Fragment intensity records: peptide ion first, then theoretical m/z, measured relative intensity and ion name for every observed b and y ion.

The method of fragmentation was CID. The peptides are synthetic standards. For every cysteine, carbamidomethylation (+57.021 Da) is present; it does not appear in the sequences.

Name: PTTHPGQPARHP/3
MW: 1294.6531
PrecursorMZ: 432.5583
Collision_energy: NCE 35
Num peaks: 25
199.11 70 b2
205.12 10 y3^2
240.64 30 y4^2
253.13 20 y2
267.64 10 b5^2
289.16 260 y5^2
296.15 100 b6^2
353.19 130 y6^2
360.18 549 b7^2
381.70 300 y7^2
409.23 260 y3
437.21 50 b4
444.22 50 b9^2
480.27 50 y4
498.76 509 y9^2
522.27 190 b10^2
534.27 40 b5
549.28 430 y10^2
577.32 999 y5
591.29 859 b6
599.81 859 y11^2
719.35 100 b7
762.40 50 y7
859.45 50 y8
1043.54 10 b10

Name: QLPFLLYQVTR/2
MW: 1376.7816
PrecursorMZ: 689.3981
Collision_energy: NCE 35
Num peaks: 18
242.15 130 b2
276.17 70 y2
375.24 80 y3
486.27 10 b4
503.29 220 y4
568.83 999 y9^2
599.36 70 b5
625.37 20 y10^2
666.36 789 y5
712.44 90 b6
779.44 320 y6
875.50 60 b7
892.53 110 y7
1003.56 20 b8
1039.59 30 y8
1102.63 40 b9
1136.65 919 y9
1203.68 30 b10

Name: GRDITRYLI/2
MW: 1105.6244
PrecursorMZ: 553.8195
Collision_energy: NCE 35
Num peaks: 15
214.13 136 b2
245.19 45 y2
329.16 409 b3
350.20 454 b6^2
408.25 91 y3
431.73 318 b7^2
442.24 45 b4
488.27 999 b8^2
525.31 500 y8^2
543.29 91 b5
564.35 91 y4
665.40 227 y5
699.39 45 b6
778.48 545 y6
893.51 454 y7

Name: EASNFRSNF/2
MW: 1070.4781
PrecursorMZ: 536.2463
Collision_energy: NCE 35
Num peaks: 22
166.09 538 y1
201.09 154 b2
262.13 26 y4^2
280.13 102 y2
288.12 26 b3
335.67 51 y5^2
353.17 871 b6^2
367.16 307 y3
392.69 166 y6^2
396.69 26 b7^2
402.16 64 b4
436.21 730 y7^2
453.71 871 b8^2
471.73 90 y8^2
523.26 999 y4
549.23 26 b5
670.33 692 y5
705.33 115 b6
784.37 205 y6
871.41 666 y7
906.41 192 b8
942.44 26 y8

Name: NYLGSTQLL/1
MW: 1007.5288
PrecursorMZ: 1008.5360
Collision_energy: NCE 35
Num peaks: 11
391.20 34 b3
448.22 68 b4
474.29 51 y4
535.25 68 b5
561.32 34 y5
618.35 254 y6
636.30 51 b6
731.43 508 y7
764.36 440 b7
877.44 999 b8
894.49 152 y8

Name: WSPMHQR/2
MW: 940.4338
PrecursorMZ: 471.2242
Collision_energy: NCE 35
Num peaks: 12
175.12 20 y1
274.12 170 b2
303.18 60 y2
334.67 999 y5^2
371.17 10 b3
378.18 120 y6^2
440.24 100 y3
571.28 40 y4
639.27 40 b5
668.33 729 y5
755.36 50 y6
767.33 20 b6

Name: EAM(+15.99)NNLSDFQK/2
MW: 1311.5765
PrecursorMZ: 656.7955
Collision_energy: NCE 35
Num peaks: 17
275.17 73 y2
348.12 21 b3
422.24 177 y3
537.27 364 y4
556.76 323 y9^2
576.21 31 b5
592.27 42 y10^2
624.30 999 y5
689.29 52 b6
737.38 395 y6
776.32 31 b7
851.43 166 y7
891.35 42 b8
965.47 229 y8
1038.42 21 b9
1112.50 21 y9
1166.48 62 b10

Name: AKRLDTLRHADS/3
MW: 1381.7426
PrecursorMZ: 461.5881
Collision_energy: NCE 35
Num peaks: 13
221.08 105 y2
293.14 263 y5^2
399.75 105 b7^2
400.21 999 y7^2
429.17 210 y4
477.80 316 b8^2
546.33 736 b9^2
581.84 947 b10^2
584.35 789 b5
585.27 368 y5
592.31 158 y10^2
639.36 947 b11^2
799.41 53 y7

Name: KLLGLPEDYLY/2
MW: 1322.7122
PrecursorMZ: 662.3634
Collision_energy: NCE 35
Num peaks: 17
295.17 80 y2
355.27 40 b3
412.29 50 b4
458.23 10 y3
515.28 110 b9^2
525.38 999 b5
571.83 539 b10^2
573.26 10 y4
622.43 10 b6
751.47 30 b7
799.35 739 y6
866.50 40 b8
912.43 10 y7
969.46 50 y8
1029.56 230 b9
1082.54 20 y9
1142.65 350 b10

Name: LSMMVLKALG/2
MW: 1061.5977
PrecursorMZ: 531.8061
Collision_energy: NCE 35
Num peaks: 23
189.12 103 y2
201.12 86 b2
251.17 34 y5^2
260.16 52 y3
300.71 17 y6^2
332.16 138 b3
388.26 413 y4
402.23 52 b7^2
431.75 465 y8^2
437.75 258 b8^2
463.20 155 b4
475.26 258 y9^2
494.29 913 b9^2
501.34 740 y5
562.27 310 b5
600.41 482 y6
675.36 344 b6
731.45 396 y7
803.45 258 b7
862.49 344 y8
874.49 999 b8
949.52 86 y9
987.57 34 b9

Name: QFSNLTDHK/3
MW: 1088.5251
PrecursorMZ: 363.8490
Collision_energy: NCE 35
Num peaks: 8
250.63 176 y4^2
307.17 235 y5^2
399.20 235 y3
407.71 999 y7^2
472.22 176 b8^2
477.21 118 b4
481.24 118 y8^2
500.25 353 y4